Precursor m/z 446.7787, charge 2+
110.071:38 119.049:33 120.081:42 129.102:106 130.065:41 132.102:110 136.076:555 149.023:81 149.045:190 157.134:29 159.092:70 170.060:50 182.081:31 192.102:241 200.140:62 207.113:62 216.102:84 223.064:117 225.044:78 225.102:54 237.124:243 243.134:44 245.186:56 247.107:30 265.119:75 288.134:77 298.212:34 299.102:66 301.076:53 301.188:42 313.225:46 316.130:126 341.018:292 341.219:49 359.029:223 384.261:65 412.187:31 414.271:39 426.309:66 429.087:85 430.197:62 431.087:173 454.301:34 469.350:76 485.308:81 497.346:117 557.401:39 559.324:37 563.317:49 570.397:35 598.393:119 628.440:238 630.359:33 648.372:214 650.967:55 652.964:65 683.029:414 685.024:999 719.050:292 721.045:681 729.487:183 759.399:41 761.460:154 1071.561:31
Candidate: YTAKIALL
ID confidence: confident, 98%
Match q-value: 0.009
Source protein: Ezrin (EZR, P15311)
Location: 424-431
Stretches of unproven order: K4-A6
Explained peaks:
110.071 38 none
119.049 33 none
120.081 42 none
129.102 106 none
130.065 41 none
132.102 110 y1
136.076 555 imm Y
149.023 81 none
149.045 190 none
157.134 29 none
159.092 70 none
170.060 50 none
182.081 31 none
192.102 241 none
200.140 62 none
207.113 62 none
216.102 84 none
223.064 117 none
225.044 78 none
225.102 54 none
237.124 243 a2
243.134 44 none
245.186 56 y2
247.107 30 b2-H2O
265.119 75 b2
288.134 77 none
298.212 34 y3-H2O
299.102 66 none
301.076 53 none
301.188 42 internal TAK
313.225 46 internal AKI
316.130 126 none
341.018 292 none
341.219 49 none
359.029 223 none
384.261 65 internal AKIA
412.187 31 none
414.271 39 internal TAKI
426.309 66 internal KIAL
429.087 85 none
430.197 62 none
431.087 173 none
454.301 34 none
469.350 76 none
485.308 81 none
497.346 117 none
557.401 39 y5
559.324 37 b5-H2O
563.317 49 none
570.397 35 none
598.393 119 none
628.440 238 y6
630.359 33 b6-H2O
648.372 214 b6
650.967 55 none
652.964 65 none
683.029 414 none
685.024 999 none
719.050 292 none
721.045 681 none
729.487 183 y7
759.399 41 none
761.460 154 b7
1071.561 31 none

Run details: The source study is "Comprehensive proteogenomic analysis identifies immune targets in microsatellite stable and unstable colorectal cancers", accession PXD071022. Source species: Homo sapiens. The peptides were not produced by a protease digestion step. The measurements were made on Orbitrap Ascend.